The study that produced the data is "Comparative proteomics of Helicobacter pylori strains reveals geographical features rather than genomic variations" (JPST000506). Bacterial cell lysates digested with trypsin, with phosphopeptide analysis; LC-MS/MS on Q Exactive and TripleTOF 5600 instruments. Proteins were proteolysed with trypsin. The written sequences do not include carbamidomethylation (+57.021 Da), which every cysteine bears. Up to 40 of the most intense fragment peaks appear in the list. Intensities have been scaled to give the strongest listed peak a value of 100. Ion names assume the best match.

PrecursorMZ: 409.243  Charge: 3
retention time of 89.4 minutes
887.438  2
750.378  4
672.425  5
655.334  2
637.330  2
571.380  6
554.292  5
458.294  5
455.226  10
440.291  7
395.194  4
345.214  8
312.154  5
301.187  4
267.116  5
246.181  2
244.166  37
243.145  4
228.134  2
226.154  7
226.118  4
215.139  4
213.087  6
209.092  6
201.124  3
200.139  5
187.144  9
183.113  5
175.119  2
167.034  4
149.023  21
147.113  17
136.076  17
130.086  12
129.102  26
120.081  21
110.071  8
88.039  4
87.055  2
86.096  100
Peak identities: [(147.113, "y1 +K"), (244.166, "y2 +P"), (345.214, "y3 +T"), (458.294, "y4 +L"), (571.380, "y5 +L"), (672.425, "y6 +T"), (243.145, "b2 +NK"), (455.226, "b4 +PD"), (554.292, "b5 +V"), (655.334, "b6 +T"), (129.102, "y1-H2O"), (130.086, "y1-NH3"), (226.154, "y2-H2O"), (440.291, "y4-H2O"), (226.118, "b2-NH3"), (637.330, "b6-H2O"), (87.055, "a1"), (183.113, "internal-VT-H2O"), (187.144, "internal-TL-CO"), (201.124, "internal-VT"), (213.087, "internal-PD"), (215.139, "internal-TL"), (312.154, "internal-PDV"), (86.096, "imm. L/I"), (88.039, "imm. D")]
First choice: NKPDVTLLTPK (0.99)
Calculated monoisotopic mass: 1224.7078 Da | Share of listed intensity explained: 73% | Residues the ladder does not order: N1-K2, P3-D4